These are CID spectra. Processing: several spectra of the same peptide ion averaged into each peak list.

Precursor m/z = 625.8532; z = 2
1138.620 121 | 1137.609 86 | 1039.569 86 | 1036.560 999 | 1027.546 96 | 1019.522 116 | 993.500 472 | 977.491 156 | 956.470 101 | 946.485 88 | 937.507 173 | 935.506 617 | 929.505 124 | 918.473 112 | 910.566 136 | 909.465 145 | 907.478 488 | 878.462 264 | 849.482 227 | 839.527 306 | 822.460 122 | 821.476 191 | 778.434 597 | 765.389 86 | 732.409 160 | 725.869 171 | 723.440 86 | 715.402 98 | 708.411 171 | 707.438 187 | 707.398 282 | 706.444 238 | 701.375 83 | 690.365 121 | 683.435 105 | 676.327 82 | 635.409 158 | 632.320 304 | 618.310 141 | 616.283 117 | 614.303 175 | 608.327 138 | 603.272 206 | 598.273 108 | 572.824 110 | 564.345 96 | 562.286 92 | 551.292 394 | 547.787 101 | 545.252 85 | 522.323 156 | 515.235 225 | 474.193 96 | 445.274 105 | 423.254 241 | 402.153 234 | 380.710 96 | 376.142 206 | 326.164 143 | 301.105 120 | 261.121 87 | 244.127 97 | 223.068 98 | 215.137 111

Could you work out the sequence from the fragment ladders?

The neutral mass calculated from the precursor m/z 625.8532 and charge 2+ is 1249.692 Da.

y ions: C-terminus first, starting mass water plus a proton (19.018):
y? 423.254: +404.236 = an unread stretch
y? 522.323: +99.069 = V
y? 635.409: +113.086 = L/I
y? 706.444: +71.035 = A
y? 821.476: +115.032 = D
y? 935.506: +114.030 = N
y? 1036.560: +101.054 = T
y? 1137.609: +101.049 = T
The last y ion falls 113.09 short of MH+, which corresponds to L/I

The b-ion series, read from the N-terminus, with a start of 1.007 (one proton):
b2 215.137: +214.130 = a gap, perhaps L/I + T
b? 545.252: +330.115 = an unread stretch
b? 616.283: +71.031 = A

Reading, N- to C-terminus: LTTNDALV(404.236 Da) (unresolved stretches are given as masses). I and L are not distinguished.

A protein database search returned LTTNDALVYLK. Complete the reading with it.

- YLK: calculated 404.242, observed 404.236
Calculated mass 1249.692 Da; observed 1249.692 Da.

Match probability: 99%
Marked peaks: b2 = 215.137; TNDA internal = 402.153; y3 = 423.254; y4 = 522.323; b5 = 545.252; b6-H2O = 598.273; b6 = 616.283; y5 = 635.409; y6 = 706.444; y6+i = 707.438; y7 = 821.476; y8-NH3 = 918.473; y8 = 935.506; y9-NH3 = 1019.522; y9 = 1036.560; y10 = 1137.609; y10+i = 1138.620